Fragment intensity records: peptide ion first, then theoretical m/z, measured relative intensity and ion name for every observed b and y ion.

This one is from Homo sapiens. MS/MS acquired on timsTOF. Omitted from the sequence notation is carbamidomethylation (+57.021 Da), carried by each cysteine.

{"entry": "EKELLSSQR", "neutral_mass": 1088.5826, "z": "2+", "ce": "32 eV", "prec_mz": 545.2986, "peak_list": {"387.187": [100, "b3"], "590.326": [82, "y5"], "477.242": [50, "y4"], "703.410": [30, "y6"], "832.452": [29, "y7"], "613.356": [27, "b5"], "700.388": [27, "b6"], "390.210": [25, "y3"], "960.547": [18, "y8"], "915.478": [17, "b8"], "500.271": [4, "b4"]}}

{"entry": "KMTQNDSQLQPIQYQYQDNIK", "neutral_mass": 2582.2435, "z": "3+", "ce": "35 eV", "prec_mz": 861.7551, "peak_list": {"636.306": [100, "b11^2"], "705.357": [75, "y11^2"], "1174.552": [74, "b10"], "587.780": [61, "b10^2"], "933.409": [54, "b8"], "1046.494": [47, "b9"], "1162.561": [39, "y19^2"], "1199.569": [36, "y9"], "838.409": [34, "b14^2"], "1071.510": [32, "y8"], "908.447": [25, "y7"], "1384.689": [17, "b12"]}}

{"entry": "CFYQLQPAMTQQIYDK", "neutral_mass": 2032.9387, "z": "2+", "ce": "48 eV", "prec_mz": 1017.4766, "peak_list": {"840.371": [100, "b6"], "308.106": [46, "b2"], "1194.582": [46, "y10"], "794.404": [41, "y6"], "666.346": [39, "y5"], "937.424": [39, "b7"], "712.312": [35, "b5"], "599.228": [33, "b4"], "538.287": [32, "y4"], "1026.492": [31, "y8"], "895.452": [23, "y7"], "1097.530": [20, "y9"], "471.170": [13, "b3"], "1435.725": [11, "y12"], "1322.641": [10, "y11"], "425.203": [5, "y3"]}}

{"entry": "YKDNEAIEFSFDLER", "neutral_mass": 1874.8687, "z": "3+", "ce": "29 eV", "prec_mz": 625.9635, "peak_list": {"532.273": [100, "y4"], "1042.484": [99, "y8"], "766.373": [98, "y6"], "340.174": [89, "y5^2"], "482.225": [89, "b8^2"], "417.246": [89, "y3"], "721.315": [85, "b6"], "679.341": [76, "y5"], "730.322": [72, "b12^2"], "963.442": [71, "b8"], "417.703": [64, "b7^2"], "407.193": [61, "b3"], "1155.568": [60, "y9"], "851.386": [54, "b14^2"], "1197.542": [53, "b10"], "292.166": [52, "b2"], "913.441": [47, "y7"], "834.399": [46, "b7"], "521.235": [40, "b4"], "1110.510": [37, "b9"], "650.278": [36, "b5"]}}

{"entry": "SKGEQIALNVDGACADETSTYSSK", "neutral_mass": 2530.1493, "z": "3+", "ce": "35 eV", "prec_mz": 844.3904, "peak_list": {"852.854": [100, "y16^2"], "722.348": [82, "b14^2"], "879.902": [74, "b17^2"], "520.790": [66, "b10^2"], "773.368": [65, "y7"], "578.304": [56, "b11^2"], "1158.518": [52, "y22^2"], "642.333": [51, "b13^2"], "827.462": [50, "b8"], "660.275": [49, "y12^2"], "688.785": [47, "y13^2"], "643.341": [46, "b6"], "909.397": [45, "y17^2"], "1001.457": [43, "y19^2"], "1248.505": [41, "y11"], "672.320": [39, "y6"], "484.240": [35, "y4"], "1088.474": [34, "y10"], "1155.600": [34, "b11"], "1283.659": [32, "b13"], "714.378": [28, "b7"], "941.505": [25, "b9"], "1040.573": [24, "b10"], "606.815": [22, "b12^2"], "1024.465": [17, "b20^2"], "585.288": [12, "y5"], "1017.437": [11, "y9"]}}

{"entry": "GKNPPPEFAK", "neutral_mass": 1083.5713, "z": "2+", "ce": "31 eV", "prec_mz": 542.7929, "peak_list": {"300.167": [100, "b3"], "591.325": [93, "b6"], "397.219": [84, "b4"], "785.419": [64, "y7"], "688.366": [62, "y6"], "899.462": [59, "y8"], "591.314": [30, "y5"]}}

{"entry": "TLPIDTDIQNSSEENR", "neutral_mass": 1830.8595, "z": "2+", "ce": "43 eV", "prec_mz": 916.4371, "peak_list": {"312.192": [100, "b3"], "418.204": [72, "y3"], "963.413": [69, "y8"], "1076.497": [64, "y9"], "869.461": [55, "b8"], "721.311": [49, "y6"], "1292.571": [46, "y11"], "215.139": [38, "b2"], "835.354": [35, "y7"], "1191.524": [30, "y10"], "1520.682": [24, "y13"], "547.247": [20, "y4"], "634.279": [17, "y5"], "289.162": [17, "y2"], "1407.598": [7, "y12"]}}

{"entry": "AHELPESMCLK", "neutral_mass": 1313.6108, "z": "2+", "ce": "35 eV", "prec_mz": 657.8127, "peak_list": {"420.228": [100, "y3"], "338.146": [88, "b3"], "1106.522": [66, "y9"], "551.268": [49, "y4"], "864.395": [49, "y7"], "451.230": [28, "b4"], "977.479": [10, "y8"]}}

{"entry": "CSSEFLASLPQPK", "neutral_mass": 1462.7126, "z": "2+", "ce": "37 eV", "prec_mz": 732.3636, "peak_list": {"464.145": [100, "b4"], "248.070": [76, "b2"], "611.213": [71, "b5"], "244.166": [70, "y2"], "469.277": [58, "y4"], "335.102": [50, "b3"], "582.361": [47, "y5"], "740.430": [47, "y7"], "1000.583": [42, "y9"], "669.393": [35, "y6"], "1216.657": [32, "y11"], "795.334": [24, "b7"], "1129.625": [20, "y10"], "853.514": [18, "y8"]}}

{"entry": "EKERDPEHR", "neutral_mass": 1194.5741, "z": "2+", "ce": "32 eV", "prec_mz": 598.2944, "peak_list": {"543.289": [100, "b4"], "658.315": [98, "b5"], "884.411": [92, "b7"], "312.178": [90, "y2"], "538.273": [87, "y4"], "1021.470": [42, "b8"]}}